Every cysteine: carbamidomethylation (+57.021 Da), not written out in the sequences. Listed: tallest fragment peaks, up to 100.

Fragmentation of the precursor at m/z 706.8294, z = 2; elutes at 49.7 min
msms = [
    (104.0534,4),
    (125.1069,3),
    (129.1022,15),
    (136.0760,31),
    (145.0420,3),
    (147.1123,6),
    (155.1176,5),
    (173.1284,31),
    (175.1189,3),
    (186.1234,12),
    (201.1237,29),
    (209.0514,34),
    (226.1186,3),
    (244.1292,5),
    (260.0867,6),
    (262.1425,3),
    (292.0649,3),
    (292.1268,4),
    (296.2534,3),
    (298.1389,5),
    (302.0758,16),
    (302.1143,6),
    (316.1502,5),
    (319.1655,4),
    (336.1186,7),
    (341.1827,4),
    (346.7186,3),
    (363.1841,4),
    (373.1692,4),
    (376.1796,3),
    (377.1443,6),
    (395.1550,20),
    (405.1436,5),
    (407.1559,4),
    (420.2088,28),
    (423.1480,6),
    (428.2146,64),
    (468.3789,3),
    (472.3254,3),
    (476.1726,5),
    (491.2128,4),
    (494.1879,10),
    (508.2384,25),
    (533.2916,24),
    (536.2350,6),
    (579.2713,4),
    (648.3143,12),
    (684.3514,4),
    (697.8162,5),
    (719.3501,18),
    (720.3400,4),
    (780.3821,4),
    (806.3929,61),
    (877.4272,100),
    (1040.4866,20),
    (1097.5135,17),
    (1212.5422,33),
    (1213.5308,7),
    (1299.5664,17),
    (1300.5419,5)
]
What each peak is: 147.11 [y1], 363.18 [y3], 420.21 [y4], 533.29 [y5], 648.31 [y6], 719.35 [y7], 806.39 [y8], 877.43 [y9], 1040.49 [y10], 1097.51 [y11], 1212.54 [y12], 1299.57 [y13], 201.12 [b2], 316.15 [b3], 373.17 [b4], 536.24 [b5], 129.10 [y1-H2O], 298.14 [b3-H2O], 173.13 [a2], 508.24 [a5], 697.82 [precursor-H2O++], 260.09 [int SDG], 292.13 [int GYA], 336.12 [int DGY], 407.16 [int DGYA], 423.15 [int SDGY], 136.08 [Y immonium]
Peptide call: LSDGYASADIGSEK
Estimated confidence: high
Modifications: none
Matched intensity: 66%
Backbone bonds with an ion: 12 of 13
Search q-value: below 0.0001
Neutral mass: 1411.644 Da

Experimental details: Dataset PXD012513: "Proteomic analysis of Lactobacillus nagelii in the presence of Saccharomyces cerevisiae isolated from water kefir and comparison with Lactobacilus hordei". Recorded for this sample: organism: Liquorilactobacillus hordei; strain: TMW 1.1822; material: whole culture cells; treatment: none (single culture); time: 10 hour; medium: water kefir medium. Proteins were proteolysed with trypsin. Instrument used: Q Exactive HF. Fragmentation used: HCD.